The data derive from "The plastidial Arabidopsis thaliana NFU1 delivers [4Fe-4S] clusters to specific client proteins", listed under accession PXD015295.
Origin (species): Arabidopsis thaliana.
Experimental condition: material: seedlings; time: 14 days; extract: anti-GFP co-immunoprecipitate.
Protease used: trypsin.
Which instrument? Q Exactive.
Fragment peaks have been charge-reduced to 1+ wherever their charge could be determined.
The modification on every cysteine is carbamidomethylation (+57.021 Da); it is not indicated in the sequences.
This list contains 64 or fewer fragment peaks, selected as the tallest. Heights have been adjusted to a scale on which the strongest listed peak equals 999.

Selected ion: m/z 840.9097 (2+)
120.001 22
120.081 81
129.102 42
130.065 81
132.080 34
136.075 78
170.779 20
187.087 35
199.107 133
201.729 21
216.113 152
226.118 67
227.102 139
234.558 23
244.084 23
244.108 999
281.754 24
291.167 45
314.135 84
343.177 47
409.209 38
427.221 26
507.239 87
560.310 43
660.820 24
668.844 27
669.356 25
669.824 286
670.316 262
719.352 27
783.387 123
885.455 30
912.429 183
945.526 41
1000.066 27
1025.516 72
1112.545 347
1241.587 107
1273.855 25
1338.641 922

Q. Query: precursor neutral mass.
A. First m/z − 1.00728, then × 2: 1679.805 Da.

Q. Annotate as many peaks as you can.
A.
y3 291.167
y5 507.239
y7 783.387
y8 912.429
y9 1025.516
y10 1112.545
y11 1241.587
y12 1338.641
y12++ 669.824
y13++ 719.352
b2 244.108
b3 343.177
y1-H2O 129.102
y12-H2O++ 660.820
a2 216.113
int PE-CO 199.107
int PE 227.102
int PES 314.135
int PESI 427.221
imm Y 136.075

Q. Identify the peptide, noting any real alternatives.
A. GWVPESIEIYSEGSK
Estimated confidence: 99%